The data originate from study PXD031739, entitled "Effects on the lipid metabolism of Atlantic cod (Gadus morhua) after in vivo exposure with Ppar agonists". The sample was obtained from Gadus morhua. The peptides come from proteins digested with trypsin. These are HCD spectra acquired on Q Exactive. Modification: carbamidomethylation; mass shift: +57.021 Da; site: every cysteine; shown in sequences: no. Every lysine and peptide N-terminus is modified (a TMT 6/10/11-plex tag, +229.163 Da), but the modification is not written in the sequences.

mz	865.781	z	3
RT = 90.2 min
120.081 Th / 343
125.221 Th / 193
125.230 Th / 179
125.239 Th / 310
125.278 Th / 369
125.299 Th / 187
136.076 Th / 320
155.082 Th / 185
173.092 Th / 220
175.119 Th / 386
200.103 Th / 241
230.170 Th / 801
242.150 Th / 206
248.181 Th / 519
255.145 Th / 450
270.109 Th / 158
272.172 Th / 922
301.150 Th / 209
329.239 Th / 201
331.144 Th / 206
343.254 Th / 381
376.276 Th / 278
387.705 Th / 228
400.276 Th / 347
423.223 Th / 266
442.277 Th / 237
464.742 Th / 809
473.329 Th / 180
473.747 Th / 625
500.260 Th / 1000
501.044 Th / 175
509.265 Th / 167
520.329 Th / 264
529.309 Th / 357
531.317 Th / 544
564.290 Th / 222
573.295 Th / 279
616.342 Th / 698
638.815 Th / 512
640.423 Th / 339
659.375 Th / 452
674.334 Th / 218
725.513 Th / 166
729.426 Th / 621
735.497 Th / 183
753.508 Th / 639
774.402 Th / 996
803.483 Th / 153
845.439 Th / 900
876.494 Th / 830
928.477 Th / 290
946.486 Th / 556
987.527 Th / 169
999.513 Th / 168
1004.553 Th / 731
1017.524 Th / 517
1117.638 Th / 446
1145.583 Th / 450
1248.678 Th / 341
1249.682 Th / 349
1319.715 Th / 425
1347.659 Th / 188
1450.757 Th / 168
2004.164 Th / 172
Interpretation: VAMQDATAQMAMLQFISSGLPR, 99%
Modifications: only the fixed ones
Molecular formula: C109[13C]4H188N29[15N]O33S3
Calculated monoisotopic mass: 2594.3222 Da
Backbone bonds with an ion: 20 of 21
From protein: Aconitase 2, mitochondrial (ACO2, A0A8C5BK90)
Protein positions: 122-143
Species: Gadus morhua
Order not shown by the fragments: G19-L20
Assigned peaks: 120.081 = Imm-F, 155.082 = internal AT-H2O, 173.092 = internal AT, 175.119 = y1, 200.103 = internal AQ, 230.170 = tag ion, 242.150 = internal LQ, 255.145 = y2-NH3, 272.172 = y2, 301.150 = internal TAQ, 329.239 = b1, 331.144 = internal AMQ, 400.276 = b2, 442.277 = y4, 529.309 = y5, 531.317 = b3, 616.342 = y6, 659.375 = b4, 729.426 = y7, 774.402 = b5, 845.439 = b6, 876.494 = y8, 928.477 = b7-H2O, 946.486 = b7, 987.527 = y9-NH3, 999.513 = b8-H2O, 1004.553 = y9, 1017.524 = b8, 1117.638 = y10, 1145.583 = b9, 1248.678 = y11, 1249.682 = y11 iso1, 1319.715 = y12, 1347.659 = b11, 1450.757 = y13